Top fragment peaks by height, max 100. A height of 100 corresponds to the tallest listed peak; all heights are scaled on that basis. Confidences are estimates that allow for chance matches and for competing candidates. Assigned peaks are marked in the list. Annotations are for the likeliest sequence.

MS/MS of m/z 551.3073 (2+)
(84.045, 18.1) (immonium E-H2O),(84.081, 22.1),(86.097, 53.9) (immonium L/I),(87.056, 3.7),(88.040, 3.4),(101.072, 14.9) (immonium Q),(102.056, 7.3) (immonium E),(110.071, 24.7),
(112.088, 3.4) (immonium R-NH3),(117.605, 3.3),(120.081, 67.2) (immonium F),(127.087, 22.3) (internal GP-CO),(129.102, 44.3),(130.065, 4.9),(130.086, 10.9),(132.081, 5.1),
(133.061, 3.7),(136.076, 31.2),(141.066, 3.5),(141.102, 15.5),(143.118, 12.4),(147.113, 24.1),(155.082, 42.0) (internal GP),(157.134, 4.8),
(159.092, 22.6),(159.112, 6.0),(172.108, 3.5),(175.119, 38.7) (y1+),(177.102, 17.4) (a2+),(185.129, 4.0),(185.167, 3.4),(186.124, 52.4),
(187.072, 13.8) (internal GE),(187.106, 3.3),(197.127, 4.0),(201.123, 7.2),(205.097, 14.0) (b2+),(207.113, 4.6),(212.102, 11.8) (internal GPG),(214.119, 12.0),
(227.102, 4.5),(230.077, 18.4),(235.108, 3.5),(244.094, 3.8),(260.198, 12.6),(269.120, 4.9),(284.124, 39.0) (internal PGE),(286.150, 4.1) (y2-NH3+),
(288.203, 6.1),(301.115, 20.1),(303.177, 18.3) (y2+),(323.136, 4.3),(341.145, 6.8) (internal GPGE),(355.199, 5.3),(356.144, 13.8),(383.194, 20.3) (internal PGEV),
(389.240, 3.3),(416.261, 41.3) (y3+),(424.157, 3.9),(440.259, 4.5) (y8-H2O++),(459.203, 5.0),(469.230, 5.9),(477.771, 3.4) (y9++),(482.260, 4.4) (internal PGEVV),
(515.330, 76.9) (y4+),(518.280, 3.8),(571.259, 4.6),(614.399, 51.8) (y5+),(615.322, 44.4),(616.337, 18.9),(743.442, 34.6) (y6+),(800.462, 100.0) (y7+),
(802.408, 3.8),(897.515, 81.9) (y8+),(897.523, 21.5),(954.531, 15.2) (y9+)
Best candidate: FGPGEVVIQR
ID confidence: 0.99
Chemical formula: C50H80N14O14
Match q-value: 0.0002
Specificity: one end was not made by the enzyme
Stretches of unproven order: none

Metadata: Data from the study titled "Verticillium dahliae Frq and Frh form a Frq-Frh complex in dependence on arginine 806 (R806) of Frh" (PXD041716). The sample material stems from Verticillium dahliae JR2. Sample details: strain: JR2; material: mycelium; medium: simulated xylem medium; time: 2 days; extract: GFP pull-down eluate. The proteins were cleaved with trypsin. Recorded on Q Exactive HF. Fragments with a clear isotope pattern were recalculated as singly charged ions.